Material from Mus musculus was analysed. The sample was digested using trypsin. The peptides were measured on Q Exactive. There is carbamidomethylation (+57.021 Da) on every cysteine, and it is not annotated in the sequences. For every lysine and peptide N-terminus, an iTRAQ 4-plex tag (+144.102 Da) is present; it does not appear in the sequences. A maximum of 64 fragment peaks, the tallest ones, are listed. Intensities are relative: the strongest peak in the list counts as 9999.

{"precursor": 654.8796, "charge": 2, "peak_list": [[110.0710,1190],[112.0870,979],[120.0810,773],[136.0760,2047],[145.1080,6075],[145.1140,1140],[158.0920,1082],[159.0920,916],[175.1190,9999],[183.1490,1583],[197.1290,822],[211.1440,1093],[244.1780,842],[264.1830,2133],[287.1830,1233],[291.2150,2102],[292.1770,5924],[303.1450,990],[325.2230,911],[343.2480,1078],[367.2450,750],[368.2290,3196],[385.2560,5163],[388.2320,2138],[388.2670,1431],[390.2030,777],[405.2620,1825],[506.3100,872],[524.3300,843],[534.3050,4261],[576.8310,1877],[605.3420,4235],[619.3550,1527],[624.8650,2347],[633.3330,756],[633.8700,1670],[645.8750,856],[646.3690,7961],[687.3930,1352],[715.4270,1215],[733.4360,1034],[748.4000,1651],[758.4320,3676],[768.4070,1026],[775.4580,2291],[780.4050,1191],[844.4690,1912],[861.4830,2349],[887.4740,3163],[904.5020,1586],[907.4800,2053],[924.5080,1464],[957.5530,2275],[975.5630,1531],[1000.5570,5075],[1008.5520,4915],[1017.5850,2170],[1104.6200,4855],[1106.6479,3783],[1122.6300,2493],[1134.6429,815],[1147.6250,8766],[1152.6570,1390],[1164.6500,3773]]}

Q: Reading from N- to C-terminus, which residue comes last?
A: R, arginine.

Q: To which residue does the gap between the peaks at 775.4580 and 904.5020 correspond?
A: A gap of 129.0440 fits glutamate (E), residue mass 129.0426.

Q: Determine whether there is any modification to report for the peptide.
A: No modifications to list.

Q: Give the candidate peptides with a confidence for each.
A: FLEAYRPIR (high)

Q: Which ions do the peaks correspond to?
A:
175.1190: y1
385.2560: y3
775.4580: y6
388.2320: y6²⁺
904.5020: y7
1017.5850: y8
292.1770: b1
405.2620: b2
534.3050: b3
605.3420: b4
768.4070: b5
924.5080: b6
1134.6429: b8
158.0920: y1-NH3
367.2450: y3-H2O
368.2290: y3-NH3
524.3300: y4-NH3
687.3930: y5-NH3
758.4320: y6-NH3
887.4740: y7-NH3
1000.5570: y8-NH3
907.4800: b6-NH3
264.1830: a1
506.3100: a3
1106.6479: a8
645.8750: prec-H2O²⁺
646.3690: prec-NH3²⁺
183.1490: int PI-CO
211.1440: int PI
112.0870: imm R-NH3
120.0810: imm F
136.0760: imm Y
145.1080: whole tag